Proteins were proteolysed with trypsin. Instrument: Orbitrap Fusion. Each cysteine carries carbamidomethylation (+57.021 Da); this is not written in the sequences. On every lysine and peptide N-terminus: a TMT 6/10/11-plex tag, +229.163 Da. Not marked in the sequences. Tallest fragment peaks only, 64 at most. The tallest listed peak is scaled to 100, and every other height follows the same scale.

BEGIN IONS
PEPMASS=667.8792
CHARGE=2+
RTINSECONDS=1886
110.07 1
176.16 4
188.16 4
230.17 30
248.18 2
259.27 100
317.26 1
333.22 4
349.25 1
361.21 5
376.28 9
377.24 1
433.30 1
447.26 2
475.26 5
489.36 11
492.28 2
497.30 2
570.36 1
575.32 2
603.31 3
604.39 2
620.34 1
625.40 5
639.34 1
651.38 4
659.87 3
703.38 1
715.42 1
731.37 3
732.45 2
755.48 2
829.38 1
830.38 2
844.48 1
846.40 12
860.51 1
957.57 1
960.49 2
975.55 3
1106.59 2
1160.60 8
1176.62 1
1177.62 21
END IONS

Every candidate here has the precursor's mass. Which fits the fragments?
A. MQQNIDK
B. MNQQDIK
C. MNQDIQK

B, sequence MNQQDIK.

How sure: confident, 99%
Fragment ions: 230.17 tag ion; 846.40 b_5; 489.36 y_2; 376.28 y_1; 361.21 b_1; 475.26 b_2; 333.22 a_1; 731.37 b_4; 603.31 b_3; 575.32 a_3; 447.26 a_2; 732.45 y_4; 604.39 y_3; 703.38 a_4; 829.38 b_5-NH3; 860.51 y_5; 715.42 y_4-NH3